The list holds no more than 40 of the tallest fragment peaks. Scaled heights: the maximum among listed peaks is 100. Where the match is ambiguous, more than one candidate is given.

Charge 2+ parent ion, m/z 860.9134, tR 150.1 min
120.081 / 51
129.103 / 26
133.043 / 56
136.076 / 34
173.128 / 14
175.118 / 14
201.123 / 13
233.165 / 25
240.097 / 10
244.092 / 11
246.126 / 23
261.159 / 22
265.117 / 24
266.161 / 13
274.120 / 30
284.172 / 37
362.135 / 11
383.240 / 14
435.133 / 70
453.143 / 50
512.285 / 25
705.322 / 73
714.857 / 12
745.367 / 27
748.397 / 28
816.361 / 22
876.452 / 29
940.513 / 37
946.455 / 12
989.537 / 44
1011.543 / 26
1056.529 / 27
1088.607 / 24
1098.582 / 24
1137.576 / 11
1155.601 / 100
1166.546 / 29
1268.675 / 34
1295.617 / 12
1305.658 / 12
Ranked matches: {"EYC(+57.02)LGSASDLLEVHK": "near certain"}
Explained intensity: 56%
Order not fixed by the main ion series: E1-Y2, S8-L11, H14-K15
Explained peaks:
1155.601 → y11
435.133 → b3-H2O
133.043 → imm C(cam)
453.143 → b3
940.513 → y8
284.172 → y2
136.076 → imm Y
1268.675 → y12
274.120 → internal-C(+57.02)L
1011.543 → y9
129.103 → y1-H2O
512.285 → y4
1098.582 → y10
265.117 → a2
246.126 → internal-C(+57.02)L-CO
383.240 → y3
266.161 → y2-H2O
714.857 → y13 2+
1137.576 → y11-H2O

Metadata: The sample was obtained from Homo sapiens. Peptide fragmentation: HCD.